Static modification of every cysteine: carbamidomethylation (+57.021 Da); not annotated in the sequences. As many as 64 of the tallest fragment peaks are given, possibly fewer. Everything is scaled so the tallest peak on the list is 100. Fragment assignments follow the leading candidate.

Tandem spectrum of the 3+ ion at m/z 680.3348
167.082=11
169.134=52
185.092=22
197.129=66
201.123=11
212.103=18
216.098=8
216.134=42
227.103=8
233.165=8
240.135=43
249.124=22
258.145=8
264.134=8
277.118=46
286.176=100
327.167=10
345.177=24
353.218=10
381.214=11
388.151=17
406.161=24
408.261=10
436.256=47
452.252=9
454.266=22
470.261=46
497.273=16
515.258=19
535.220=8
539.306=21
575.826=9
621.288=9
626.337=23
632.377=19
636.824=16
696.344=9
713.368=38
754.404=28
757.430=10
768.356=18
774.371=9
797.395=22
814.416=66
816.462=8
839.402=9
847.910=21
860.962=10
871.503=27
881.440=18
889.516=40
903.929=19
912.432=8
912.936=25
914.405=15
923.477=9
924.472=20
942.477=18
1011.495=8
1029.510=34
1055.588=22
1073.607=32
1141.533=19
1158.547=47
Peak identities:
b2	216.134
b3-18	327.167
b3	345.177
int. EFE-18	388.151
int. EFE	406.161
y9(2+)	515.258
y4	539.306
b5	621.288
y5	626.337
y6-17	696.344
y6	713.368
b6	768.356
y13(2+)	774.371
y7-17	797.395
y7	814.416
y14-17(2+)	839.402
y14(2+)	847.910
b7	881.440
y15(2+)	912.432
y8-18	924.472
y8	942.477
y9-18	1011.495
y9	1029.510
y10-17	1141.533
y10	1158.547
Sequences that fit:
* SKEFEFIESQTSSHRIN (0.99)
Molecular formula: C88H135N25O31; Precursor error: +3.4 ppm; Cleavages seen: 12 of 16; Protein: C-type lectin domain family 7 member A (Clec7a, Q6QLQ4); Residues: 160-176; Species: Mus musculus; Precursor neutral mass: 2037.983 Da; Order not shown by the fragments: S1-K2, H14-N17

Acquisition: MHC-II (I-Ab) complexes were immunoprecipitated with Y-3P antibody, acid-eluted and cleaned by SCX and C18 solid-phase extraction. Bacterial pellets were lysed in SDC and digested with Lys-C/trypsin. Nano-LC C18 reversed phase with positive-mode HCD DDA on a Q Exactive. Digestion protocol: none (no protease). The instrument in this experiment was Q Exactive.